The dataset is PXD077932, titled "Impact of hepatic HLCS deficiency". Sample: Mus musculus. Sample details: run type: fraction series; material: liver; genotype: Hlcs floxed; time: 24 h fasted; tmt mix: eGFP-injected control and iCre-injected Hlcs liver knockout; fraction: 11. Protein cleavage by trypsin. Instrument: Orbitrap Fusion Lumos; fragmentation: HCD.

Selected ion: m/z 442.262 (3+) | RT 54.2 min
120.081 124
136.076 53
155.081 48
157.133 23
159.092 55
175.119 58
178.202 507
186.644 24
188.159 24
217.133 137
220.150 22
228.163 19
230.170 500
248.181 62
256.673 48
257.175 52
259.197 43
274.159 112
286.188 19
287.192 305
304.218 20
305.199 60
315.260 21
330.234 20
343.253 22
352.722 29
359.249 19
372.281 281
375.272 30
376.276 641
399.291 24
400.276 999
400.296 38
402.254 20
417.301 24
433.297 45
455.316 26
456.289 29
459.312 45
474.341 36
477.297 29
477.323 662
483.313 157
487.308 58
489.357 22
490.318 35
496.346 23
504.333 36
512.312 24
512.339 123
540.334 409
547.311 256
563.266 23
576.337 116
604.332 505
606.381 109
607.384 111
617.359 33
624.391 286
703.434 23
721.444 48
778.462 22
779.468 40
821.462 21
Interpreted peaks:
- immonium F, 120.081
- internal-GP, 155.081
- whole tag, 230.170
- a1, 259.197
- b1, 287.192
- y1-NH3, 359.249
- a2, 372.281
- y1, 376.276
- b2, 400.276
- y2-H2O, 459.312
- y2, 477.323
- b3-CH4SO, 483.313
- b4-CH4SO, 540.334
- b3, 547.311
- a4, 576.337
- b4, 604.332
- y3-H2O, 606.381
- y3, 624.391
- y4-H2O, 703.434
- y4, 721.444
- y5, 778.462
Peptide: (tmt)-GLM(ox)GPFTK(tmt) [99%]
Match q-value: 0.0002
From protein: Alpha-aminoadipic semialdehyde synthase, mitochondrial (Aass, Q99K67)
Residues: 894-901
Taxon: Mus musculus
Measured neutral mass: 1323.764 Da